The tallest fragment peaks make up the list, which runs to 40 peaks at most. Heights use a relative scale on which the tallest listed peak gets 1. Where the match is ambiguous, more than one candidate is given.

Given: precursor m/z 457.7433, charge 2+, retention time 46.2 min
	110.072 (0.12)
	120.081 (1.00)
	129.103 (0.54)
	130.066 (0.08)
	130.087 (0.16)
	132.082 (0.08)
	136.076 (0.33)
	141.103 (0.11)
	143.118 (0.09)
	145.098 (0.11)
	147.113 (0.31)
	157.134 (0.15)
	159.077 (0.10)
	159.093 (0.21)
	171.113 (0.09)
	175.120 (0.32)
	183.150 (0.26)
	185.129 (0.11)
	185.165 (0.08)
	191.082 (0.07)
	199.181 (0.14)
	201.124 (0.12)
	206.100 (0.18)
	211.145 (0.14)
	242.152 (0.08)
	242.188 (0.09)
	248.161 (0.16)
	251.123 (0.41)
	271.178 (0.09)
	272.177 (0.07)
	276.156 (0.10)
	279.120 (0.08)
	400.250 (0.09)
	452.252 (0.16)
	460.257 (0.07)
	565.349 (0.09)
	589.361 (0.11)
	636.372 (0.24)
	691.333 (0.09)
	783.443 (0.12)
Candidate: MFAIGFTK (confidence 99%)
Elemental formula: C44H67N9O10S | Monoisotopic mass: 913.4732 Da | Precursor error: -1.2 ppm | Explained intensity: 47% | Bond coverage: 5 of 7 | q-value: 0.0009 | Measured neutral mass: 913.472 Da | Stretches of unproven order: A3-I4, G5-F6
Peaks accounted for: 147.113 = y1, 248.161 = y2, 452.252 = y4, 636.372 = y6, 783.443 = y7, 279.120 = b2, 129.103 = y1-H2O, 130.087 = y1-NH3, 251.123 = a2, 242.152 = AIG internal, 120.081 = immonium F

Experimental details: Digestion: trypsin. The fragments were produced by HCD.